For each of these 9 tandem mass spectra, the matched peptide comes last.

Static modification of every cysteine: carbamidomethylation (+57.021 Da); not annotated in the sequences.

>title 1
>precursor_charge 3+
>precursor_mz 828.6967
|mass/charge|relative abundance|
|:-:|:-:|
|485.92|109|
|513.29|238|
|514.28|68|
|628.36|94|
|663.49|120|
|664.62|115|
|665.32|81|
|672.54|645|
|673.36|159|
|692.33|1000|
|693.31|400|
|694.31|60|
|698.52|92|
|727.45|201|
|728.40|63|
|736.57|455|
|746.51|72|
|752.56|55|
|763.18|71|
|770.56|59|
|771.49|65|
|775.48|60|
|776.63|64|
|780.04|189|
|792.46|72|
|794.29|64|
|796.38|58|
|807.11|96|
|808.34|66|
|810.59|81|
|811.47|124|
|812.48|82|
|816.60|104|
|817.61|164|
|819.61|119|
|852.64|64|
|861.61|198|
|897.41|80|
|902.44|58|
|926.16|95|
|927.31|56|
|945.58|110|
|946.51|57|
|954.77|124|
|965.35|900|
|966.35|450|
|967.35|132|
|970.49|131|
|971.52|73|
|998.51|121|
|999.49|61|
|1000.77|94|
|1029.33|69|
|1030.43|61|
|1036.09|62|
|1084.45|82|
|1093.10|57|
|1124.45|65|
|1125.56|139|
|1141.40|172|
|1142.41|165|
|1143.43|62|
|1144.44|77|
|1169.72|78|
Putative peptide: DLANYGEYSGAPSEQQTYEYAK (0.90)
Modified residues: none
Explained intensity: 26%
Cleavages seen: 9 of 21
Annotation: 902.44 (y7), 672.54 (y11++), 736.57 (y13++), 780.04 (y14++), 861.61 (y15++), 954.77 (y17++), 1036.09 (y18++), 1093.10 (y19++), 763.18 (b7), 1141.40 (b11), 1169.72 (b21++), 945.58 (y17-H2O++), 663.49 (b13++ or y11-H2O++), 926.16 (y16++ or b8)

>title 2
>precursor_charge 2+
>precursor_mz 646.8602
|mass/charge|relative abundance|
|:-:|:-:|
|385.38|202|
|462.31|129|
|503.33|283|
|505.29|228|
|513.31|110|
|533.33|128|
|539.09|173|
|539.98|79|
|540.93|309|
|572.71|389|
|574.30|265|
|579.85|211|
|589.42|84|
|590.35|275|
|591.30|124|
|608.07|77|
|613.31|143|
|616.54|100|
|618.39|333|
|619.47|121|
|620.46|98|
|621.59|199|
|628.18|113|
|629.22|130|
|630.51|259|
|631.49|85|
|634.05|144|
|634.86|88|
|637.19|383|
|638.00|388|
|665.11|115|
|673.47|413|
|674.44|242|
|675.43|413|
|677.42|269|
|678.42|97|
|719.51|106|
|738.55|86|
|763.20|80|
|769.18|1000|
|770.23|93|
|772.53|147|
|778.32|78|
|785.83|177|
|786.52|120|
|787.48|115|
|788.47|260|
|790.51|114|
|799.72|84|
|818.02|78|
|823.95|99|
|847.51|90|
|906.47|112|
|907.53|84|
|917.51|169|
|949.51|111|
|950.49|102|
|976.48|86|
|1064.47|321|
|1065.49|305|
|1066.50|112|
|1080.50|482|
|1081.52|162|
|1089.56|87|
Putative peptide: VLYELTAGELGK (0.99)
Modified residues: none
Explained intensity: 36%
Cleavages seen: 9 of 11
Annotation: 503.33 (y5), 574.30 (y6), 675.43 (y7), 788.47 (y8), 917.51 (y9), 1080.50 (y10), 540.93 (y10++), 505.29 (b4), 618.39 (b5), 719.51 (b6), 790.51 (b7), 847.51 (b8), 976.48 (b9), 1089.56 (b10), 772.53 (b7-H2O), 590.35 (a5), 638.00 (precursor-H2O++), 619.47 (b5 M+1), 1081.52 (y10 M+1)

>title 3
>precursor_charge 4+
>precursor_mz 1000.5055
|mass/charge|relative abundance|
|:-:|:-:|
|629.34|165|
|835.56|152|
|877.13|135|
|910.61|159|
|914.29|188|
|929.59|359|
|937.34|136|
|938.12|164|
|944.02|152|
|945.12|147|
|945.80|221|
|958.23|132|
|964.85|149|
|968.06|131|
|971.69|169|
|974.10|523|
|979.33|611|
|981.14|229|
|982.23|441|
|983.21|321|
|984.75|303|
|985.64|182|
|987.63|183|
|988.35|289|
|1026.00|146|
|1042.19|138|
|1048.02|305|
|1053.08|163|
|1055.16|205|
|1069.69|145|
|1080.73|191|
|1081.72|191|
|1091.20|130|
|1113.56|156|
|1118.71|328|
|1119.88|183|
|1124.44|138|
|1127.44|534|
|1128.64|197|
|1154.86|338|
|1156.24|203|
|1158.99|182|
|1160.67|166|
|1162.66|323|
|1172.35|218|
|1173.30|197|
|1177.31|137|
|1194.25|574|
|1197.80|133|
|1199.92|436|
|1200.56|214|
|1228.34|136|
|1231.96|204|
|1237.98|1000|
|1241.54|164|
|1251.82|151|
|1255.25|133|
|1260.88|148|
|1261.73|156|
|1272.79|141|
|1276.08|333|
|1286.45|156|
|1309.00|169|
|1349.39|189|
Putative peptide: QVAGSM(ox)KLELAQYREVAAFAQFGSDLDQATQNLLNR (0.90)
Modified residues: oxidation on M6
Explained intensity: 23%
Cleavages seen: 9 of 35
Annotation: 629.34 (y5), 929.59 (y8), 1272.79 (b12), 1154.86 (b21++), 1228.34 (b22++), 1048.02 (b29+++), 1162.66 (b32+++), 1237.98 (b34+++), 1276.08 (b35+++), 910.61 (b16++ or y16++), 1055.16 (y19++ or b19++)

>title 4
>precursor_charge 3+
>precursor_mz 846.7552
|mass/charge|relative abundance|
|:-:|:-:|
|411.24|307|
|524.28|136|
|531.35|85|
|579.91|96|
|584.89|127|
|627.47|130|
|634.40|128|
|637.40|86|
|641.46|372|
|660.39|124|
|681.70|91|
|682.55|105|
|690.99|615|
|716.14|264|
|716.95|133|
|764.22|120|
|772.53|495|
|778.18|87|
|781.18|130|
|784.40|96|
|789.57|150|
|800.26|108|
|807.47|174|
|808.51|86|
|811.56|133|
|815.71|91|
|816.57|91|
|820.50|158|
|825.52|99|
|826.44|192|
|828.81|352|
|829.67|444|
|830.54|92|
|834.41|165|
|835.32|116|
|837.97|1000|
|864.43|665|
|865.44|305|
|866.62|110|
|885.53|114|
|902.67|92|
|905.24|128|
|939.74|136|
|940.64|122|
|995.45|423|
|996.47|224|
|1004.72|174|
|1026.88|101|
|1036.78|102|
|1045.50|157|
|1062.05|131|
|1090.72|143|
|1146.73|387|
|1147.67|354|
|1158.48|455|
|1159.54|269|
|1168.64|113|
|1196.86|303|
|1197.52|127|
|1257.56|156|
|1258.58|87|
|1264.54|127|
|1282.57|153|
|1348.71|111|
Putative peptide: IRPTVQEDGGDIVYMGFEDGIVK (0.99)
Modified residues: none
Explained intensity: 53%
Cleavages seen: 13 of 22
Annotation: 531.35 (y5), 660.39 (y6), 807.47 (y7), 864.43 (y8), 995.45 (y9), 1158.48 (y10), 579.91 (y10++), 1257.56 (y11), 800.26 (y15++), 1168.64 (b11), 584.89 (b11++), 641.46 (b12++), 690.99 (b13++), 772.53 (b14++), 837.97 (b15++), 1004.72 (b18++), 1062.05 (b19++), 1090.72 (b20++), 1146.73 (b21++), 1196.86 (b22++), 808.51 (y7 M+1), 865.44 (y8 M+1), 1159.54 (y10 M+1), 1258.58 (y11 M+1)

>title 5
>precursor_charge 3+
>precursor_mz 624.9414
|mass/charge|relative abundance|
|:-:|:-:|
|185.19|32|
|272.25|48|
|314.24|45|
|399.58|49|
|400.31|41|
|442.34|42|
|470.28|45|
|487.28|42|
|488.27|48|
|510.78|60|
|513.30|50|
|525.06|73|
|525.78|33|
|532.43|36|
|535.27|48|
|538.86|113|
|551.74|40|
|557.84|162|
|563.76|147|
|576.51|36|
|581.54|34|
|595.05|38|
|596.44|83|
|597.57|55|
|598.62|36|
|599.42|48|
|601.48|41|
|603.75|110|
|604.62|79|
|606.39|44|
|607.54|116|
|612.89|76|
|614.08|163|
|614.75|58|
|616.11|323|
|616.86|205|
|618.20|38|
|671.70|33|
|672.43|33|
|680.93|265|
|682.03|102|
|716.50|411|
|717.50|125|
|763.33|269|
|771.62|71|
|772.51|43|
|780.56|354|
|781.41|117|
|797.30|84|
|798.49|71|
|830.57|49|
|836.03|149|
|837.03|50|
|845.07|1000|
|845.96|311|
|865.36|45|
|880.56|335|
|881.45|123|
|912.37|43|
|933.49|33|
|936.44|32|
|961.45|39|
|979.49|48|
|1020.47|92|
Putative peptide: LAEQAERYDDM(ox)ADAMK (0.85); alternatively LAEQAERYDDMADAM(ox)K (0.15)
These differ only in where the modification sits.
Modified residues: oxidation on M11
Explained intensity: 52%
Cleavages seen: 10 of 15
Protein match: 14-3-3 protein zeta (CGI_10014966, K1P9N7)
Annotation (first sequence): 535.27 (y5), 797.30 (y7), 912.37 (y8), 616.11 (y10++), 680.93 (y11++), 716.50 (y12++), 780.56 (y13++), 845.07 (y14++), 563.76 (y14+++), 880.56 (y15++), 185.19 (b2), 314.24 (b3), 442.34 (b4), 513.30 (b5), 961.45 (b8), 538.86 (b9++), 596.44 (b10++), 607.54 (y10-H2O++), 836.03 (y14-H2O++)

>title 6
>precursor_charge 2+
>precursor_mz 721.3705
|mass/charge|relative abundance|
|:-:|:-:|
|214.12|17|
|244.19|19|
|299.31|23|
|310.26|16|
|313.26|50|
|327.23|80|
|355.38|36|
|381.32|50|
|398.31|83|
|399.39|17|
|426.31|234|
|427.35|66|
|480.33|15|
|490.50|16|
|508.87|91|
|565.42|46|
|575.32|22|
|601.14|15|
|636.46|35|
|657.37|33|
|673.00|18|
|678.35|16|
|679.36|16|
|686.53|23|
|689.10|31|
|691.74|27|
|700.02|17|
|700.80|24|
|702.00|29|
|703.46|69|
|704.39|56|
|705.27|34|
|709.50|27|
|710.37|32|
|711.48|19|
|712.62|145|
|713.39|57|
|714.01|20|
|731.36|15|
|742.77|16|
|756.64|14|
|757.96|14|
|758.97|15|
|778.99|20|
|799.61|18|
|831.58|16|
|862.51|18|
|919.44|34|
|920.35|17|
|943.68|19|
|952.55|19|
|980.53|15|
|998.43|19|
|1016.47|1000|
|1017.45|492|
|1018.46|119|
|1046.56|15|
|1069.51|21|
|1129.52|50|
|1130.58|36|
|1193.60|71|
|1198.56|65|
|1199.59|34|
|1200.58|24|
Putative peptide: VAAALPGMEQTEPK (0.99)
Modified residues: none
Explained intensity: 66%
Cleavages seen: 7 of 13
Annotation: 244.19 (y2), 731.36 (y6), 919.44 (y8), 1016.47 (y9), 508.87 (y9++), 1129.52 (y10), 565.42 (y10++), 636.46 (y12++), 313.26 (b4), 426.31 (b5), 1069.51 (b11), 1198.56 (b12), 398.31 (a5), 712.62 (precursor-H2O++), 427.35 (b5 M+1), 920.35 (y8 M+1), 1017.45 (y9 M+1), 1130.58 (y10 M+1), 1199.59 (b12 M+1)

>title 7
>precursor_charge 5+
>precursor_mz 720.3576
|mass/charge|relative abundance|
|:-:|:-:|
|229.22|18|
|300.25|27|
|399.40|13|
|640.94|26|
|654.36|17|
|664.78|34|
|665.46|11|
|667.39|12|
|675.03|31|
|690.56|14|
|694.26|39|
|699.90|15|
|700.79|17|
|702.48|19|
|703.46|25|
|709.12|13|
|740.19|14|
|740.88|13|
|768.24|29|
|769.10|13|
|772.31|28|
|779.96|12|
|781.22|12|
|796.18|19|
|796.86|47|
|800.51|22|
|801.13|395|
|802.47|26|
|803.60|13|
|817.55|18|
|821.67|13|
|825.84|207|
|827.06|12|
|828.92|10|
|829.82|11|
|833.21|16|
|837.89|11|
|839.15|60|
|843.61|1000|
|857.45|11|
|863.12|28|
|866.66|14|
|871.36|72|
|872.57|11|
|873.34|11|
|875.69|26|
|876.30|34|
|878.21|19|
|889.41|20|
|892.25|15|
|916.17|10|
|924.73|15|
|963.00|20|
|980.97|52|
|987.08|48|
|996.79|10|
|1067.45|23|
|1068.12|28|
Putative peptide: VEAVNQADAIIHDTESKLEEFKSQLPEEDANK (0.90)
Modified residues: none
Explained intensity: 11%
Cleavages seen: 5 of 31
Annotation: 802.47 (y7), 703.46 (y12++), 825.84 (y21+++), 1067.45 (y28+++), 300.25 (b3), 803.60 (y7 M+1)

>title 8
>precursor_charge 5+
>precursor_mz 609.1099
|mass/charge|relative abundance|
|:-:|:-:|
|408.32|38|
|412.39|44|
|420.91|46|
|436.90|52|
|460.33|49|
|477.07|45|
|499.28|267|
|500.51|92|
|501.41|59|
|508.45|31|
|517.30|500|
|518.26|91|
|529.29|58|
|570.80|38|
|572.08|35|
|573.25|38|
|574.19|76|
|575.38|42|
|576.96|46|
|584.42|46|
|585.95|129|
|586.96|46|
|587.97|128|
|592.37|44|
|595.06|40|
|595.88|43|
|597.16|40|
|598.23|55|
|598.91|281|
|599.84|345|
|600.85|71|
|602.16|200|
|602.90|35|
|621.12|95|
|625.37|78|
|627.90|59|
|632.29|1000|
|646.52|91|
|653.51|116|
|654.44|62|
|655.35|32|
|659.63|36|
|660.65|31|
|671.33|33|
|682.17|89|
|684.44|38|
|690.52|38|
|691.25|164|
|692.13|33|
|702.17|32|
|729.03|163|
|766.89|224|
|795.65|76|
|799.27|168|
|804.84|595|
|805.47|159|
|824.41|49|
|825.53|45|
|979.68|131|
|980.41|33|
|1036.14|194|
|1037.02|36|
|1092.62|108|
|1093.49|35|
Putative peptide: DNHVLHVTDTGIGMTHNDLINNLGTIAR (0.90)
Modified residues: none
Explained intensity: 36%
Cleavages seen: 7 of 27
Annotation: 460.33 (y4), 517.30 (y5), 979.68 (b18++), 653.51 (b18+++), 1036.14 (b19++), 691.25 (b19+++), 1092.62 (b20++), 729.03 (b20+++), 766.89 (b21+++), 804.84 (b22+++), 499.28 (y5-H2O), 518.26 (y5 M+1)

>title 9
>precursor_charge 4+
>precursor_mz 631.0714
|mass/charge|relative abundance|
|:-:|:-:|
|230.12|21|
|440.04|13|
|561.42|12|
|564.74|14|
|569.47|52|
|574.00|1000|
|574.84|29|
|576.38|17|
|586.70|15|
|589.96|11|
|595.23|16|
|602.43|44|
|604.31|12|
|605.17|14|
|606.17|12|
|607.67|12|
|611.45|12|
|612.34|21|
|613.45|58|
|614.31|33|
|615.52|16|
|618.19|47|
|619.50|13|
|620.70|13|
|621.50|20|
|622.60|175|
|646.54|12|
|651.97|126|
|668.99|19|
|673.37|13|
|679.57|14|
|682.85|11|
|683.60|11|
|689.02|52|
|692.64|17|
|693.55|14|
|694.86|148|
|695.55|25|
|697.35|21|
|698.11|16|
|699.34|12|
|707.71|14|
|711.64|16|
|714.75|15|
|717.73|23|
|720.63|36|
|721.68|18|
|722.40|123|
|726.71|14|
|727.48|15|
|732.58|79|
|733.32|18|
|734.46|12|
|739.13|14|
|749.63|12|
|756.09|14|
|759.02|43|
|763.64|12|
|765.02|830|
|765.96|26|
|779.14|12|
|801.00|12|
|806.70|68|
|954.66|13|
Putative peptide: DNPLENLNTAFDVAEKHLDIPR (0.99)
Modified residues: none
Explained intensity: 40%
Cleavages seen: 7 of 21
Protein match: Alpha-actinin, sarcomeric (CGI_10003110, K1RH58)
Annotation: 613.45 (y5), 720.63 (y12++), 806.70 (y14++), 651.97 (y17+++), 694.86 (y18+++), 765.02 (y20+++), 230.12 (b2), 569.47 (b5), 722.40 (b13++)

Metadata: The sample was obtained from Magallana gigas. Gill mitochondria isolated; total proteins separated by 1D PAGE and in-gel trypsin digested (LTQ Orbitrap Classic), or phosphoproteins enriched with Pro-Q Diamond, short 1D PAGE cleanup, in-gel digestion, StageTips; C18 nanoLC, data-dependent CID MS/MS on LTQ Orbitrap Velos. The peptides result from digestion with trypsin. Low-resolution MS/MS; allow 0.5 m/z on fragment masses.